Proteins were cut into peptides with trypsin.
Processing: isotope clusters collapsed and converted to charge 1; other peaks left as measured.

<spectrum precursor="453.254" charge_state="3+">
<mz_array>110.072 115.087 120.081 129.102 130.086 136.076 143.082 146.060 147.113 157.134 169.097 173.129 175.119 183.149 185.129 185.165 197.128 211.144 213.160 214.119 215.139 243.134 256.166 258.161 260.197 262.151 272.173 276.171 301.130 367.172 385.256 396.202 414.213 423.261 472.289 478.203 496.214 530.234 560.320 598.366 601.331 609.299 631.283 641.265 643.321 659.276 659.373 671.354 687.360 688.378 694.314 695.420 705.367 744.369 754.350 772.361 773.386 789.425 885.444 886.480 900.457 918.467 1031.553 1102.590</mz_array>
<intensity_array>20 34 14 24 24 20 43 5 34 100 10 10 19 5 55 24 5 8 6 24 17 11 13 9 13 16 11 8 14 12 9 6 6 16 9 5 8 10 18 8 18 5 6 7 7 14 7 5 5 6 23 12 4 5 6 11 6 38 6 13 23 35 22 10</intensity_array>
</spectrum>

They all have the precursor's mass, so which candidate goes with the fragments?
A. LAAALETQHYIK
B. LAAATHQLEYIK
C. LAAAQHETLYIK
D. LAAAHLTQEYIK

Choose A, LAAALETQHYIK.

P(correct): 0.99
Explained peaks: 157.134 -> a_2+, 185.129 -> b_2+, 143.082 -> internal AA, 789.425 -> y_6+, 918.467 -> y_7+, 147.113 -> y_1+, 115.087 -> internal AA-CO, 214.119 -> internal AAA, 130.086 -> y_1-NH3+, 129.102 -> y_1-H2O+, 900.457 -> y_7-H2O+, 1031.553 -> y_8+, 110.072 -> Imm-H, 136.076 -> Imm-Y, 560.320 -> y_4+, 215.139 -> internal LE-CO, 423.261 -> y_3+, 301.130 -> internal HY, 260.197 -> y_2+, 256.166 -> b_3+, 367.172 -> internal TQH, 243.134 -> internal LE, 1102.590 -> y_9+, 530.234 -> internal TQHY, 496.214 -> internal ETQH, 414.213 -> internal HYI, 688.378 -> y_5+, 671.354 -> y_5-NH3+